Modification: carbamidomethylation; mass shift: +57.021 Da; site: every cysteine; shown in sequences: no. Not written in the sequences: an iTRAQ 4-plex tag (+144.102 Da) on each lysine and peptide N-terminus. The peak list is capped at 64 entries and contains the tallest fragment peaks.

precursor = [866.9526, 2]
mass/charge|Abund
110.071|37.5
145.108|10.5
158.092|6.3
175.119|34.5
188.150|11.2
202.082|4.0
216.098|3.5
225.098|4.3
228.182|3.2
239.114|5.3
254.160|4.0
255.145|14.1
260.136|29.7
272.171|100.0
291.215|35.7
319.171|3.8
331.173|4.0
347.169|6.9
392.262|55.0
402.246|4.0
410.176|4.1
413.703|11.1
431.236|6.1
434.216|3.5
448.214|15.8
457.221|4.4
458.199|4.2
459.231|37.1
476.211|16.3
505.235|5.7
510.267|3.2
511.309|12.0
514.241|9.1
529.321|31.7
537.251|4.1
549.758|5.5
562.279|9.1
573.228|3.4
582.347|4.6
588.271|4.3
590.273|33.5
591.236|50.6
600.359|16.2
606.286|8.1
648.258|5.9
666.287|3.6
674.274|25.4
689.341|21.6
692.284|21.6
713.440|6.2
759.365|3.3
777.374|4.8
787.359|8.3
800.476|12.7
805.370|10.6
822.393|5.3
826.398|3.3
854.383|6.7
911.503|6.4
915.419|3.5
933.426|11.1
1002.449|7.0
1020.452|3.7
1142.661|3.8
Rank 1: DSEDTLQSLAHTK
Confidence in the match: very high
Close rivals: none in contention
PTMs: only the fixed ones; Formula: C67[13C]6H121N19[15N]2O27; Error: +1.4 ppm; Explained intensity: 55%; Bond coverage: 12 of 12; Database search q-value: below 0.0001; Species: Mus musculus; Measured neutral mass: 1731.891 Da; Order not fixed by the main ion series: none
Peak labels: 110.071 (Imm-H), 145.108 (tag ion), 216.098 (int(QS)), 239.114 (int(HT)), 260.136 (b(1)), 291.215 (y(1)), 319.171 (a(2)), 347.169 (b(2)), 392.262 (y(2)), 448.214 (a(3)), 458.199 (b(3)-H2O), 476.211 (b(3)), 511.309 (y(3)-H2O), 529.321 (y(3)), 573.228 (b(4)-H2O), 582.347 (y(4)-H2O), 591.236 (b(4)), 600.359 (y(4)), 674.274 (b(5)-H2O), 692.284 (b(5)), 713.440 (y(5)), 777.374 (a(6)), 787.359 (b(6)-H2O), 800.476 (y(6)), 805.370 (b(6)), 911.503 (y(7)-NH3), 915.419 (b(7)-H2O), 933.426 (b(7)), 1002.449 (b(8)-H2O), 1020.452 (b(8)), 1142.661 (y(9))

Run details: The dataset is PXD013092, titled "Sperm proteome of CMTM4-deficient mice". The sample analysed here came from Mus musculus. Conditions of this sample: material: sperm; itraq mix: Cmtm4 knockout and wild type. Cleavage enzyme: trypsin. Data were collected on Q Exactive.